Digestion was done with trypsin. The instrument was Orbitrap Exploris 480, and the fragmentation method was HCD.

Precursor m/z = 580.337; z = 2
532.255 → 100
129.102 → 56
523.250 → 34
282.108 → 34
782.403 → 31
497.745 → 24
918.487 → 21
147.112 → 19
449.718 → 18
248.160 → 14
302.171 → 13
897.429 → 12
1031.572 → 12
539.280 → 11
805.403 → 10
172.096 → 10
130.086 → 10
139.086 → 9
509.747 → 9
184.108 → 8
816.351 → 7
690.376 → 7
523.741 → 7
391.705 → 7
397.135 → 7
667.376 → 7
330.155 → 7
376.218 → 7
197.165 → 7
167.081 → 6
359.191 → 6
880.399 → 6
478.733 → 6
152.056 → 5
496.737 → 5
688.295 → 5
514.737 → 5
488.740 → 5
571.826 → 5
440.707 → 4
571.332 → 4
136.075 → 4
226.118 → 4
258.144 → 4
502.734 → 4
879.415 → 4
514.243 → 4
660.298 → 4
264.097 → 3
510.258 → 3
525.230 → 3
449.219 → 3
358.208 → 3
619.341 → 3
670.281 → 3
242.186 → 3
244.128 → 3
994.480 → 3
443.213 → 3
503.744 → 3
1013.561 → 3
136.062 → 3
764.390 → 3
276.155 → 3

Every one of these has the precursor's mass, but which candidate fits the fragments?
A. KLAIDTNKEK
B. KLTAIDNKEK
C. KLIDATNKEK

It's C: KLIDATNKEK. Matching the b and y ions to the spectrum gives 7 for A, 6 for B and 9 for C.

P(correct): 0.99
Annotation:
129.10 y1-H2O
130.09 y1-NH3
147.11 y1
242.19 b2
258.14 y2-H2O
276.16 y2
571.33 precursor-H2O(2+)
571.83 precursor-NH3(2+)
619.34 y5
690.38 y6
805.40 y7
918.49 y8
1013.56 b9
1031.57 y9